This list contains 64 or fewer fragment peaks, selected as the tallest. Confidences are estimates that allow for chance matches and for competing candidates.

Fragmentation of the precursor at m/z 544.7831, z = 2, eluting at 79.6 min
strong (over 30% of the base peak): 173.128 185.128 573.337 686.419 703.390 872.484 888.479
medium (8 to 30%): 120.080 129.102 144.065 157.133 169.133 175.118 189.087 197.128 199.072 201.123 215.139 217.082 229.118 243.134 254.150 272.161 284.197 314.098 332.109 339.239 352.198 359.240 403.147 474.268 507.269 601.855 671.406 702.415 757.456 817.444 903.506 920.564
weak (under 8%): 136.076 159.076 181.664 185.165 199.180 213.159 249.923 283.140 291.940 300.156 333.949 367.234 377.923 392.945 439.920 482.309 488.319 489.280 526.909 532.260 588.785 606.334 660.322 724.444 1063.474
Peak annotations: {"y1": 175.118, "y3": 359.240, "y4": 474.268, "y5": 573.337, "y6": 686.419, "y7": 757.456, "y8": 872.484, "b2": 217.082, "b3": 332.109, "b4": 403.147, "b2-H2O": 199.072, "b3-H2O": 314.098, "a2": 189.087, "int(ALV)": 284.197, "int(DAL)": 300.156}
Proposed sequence: DTDALVDALR - 99%
PTMs: none; Calculated monoisotopic mass: 1087.5510 Da; Precursor mass error: +0.6 ppm; Cleavages seen: 7 of 9; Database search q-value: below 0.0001; Taxon: Mycobacterium tuberculosis; Neutral mass: 1087.552 Da
Likely co-fragmented peptide: LASIPVGFAGR (2+), giving b2 185.128, b3 272.161, y5 507.269, y6 606.334, y7 703.390, y9 903.506

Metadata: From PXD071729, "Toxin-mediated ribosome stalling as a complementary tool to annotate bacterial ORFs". The sample is from Mycobacterium tuberculosis H37Rv. Protease: trypsin. The instrument in this experiment was Orbitrap Eclipse.